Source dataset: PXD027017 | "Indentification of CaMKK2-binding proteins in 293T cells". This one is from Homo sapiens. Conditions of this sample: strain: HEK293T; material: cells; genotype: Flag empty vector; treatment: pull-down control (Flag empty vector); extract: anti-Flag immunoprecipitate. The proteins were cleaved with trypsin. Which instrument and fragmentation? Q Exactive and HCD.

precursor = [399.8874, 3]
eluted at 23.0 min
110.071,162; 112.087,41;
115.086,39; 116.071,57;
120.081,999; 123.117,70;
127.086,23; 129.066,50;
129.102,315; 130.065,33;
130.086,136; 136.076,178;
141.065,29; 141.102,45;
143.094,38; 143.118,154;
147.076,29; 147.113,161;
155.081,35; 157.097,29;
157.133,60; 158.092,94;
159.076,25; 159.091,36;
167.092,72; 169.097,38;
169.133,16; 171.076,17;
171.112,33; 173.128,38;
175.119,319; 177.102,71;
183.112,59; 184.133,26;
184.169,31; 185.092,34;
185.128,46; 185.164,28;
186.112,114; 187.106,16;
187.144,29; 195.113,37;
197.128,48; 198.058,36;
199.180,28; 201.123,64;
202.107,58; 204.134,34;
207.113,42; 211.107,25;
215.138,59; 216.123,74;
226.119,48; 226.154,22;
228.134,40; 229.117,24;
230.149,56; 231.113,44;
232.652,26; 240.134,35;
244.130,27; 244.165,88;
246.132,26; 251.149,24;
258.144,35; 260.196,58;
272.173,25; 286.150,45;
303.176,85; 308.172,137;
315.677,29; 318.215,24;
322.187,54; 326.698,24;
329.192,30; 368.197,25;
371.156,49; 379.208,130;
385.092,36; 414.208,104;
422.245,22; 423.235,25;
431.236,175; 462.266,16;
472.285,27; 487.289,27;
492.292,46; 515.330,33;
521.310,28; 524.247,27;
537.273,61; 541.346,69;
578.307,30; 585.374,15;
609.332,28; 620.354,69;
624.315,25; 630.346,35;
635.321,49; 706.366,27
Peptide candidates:
- (+57.02)-LHALAGFQQR (fair, 70%)
- LH(+57.02)ALAGFQQR (speculative, 15%)
Same sequence; the site is what is uncertain.
Measured neutral mass: 1196.640 Da
Ions assigned, assuming the first: 110.071 H immonium | 112.087 R-NH3 immonium | 120.081 F immonium | 129.066 internal-AG | 143.118 a1 | 157.133 internal-AL-CO | 158.092 y1-NH3 | 171.112 b1 | 175.119 y1 | 185.128 internal-AL | 216.123 y3 2+ | 286.150 y2-NH3 | 303.176 y2 | 308.172 b2 | 322.187 internal-HAL | 379.208 b3 | 414.208 y3-NH3 | 431.236 y3 | 492.292 b4 | 578.307 y4 | 620.354 b6 | 635.321 y5 | 706.366 y6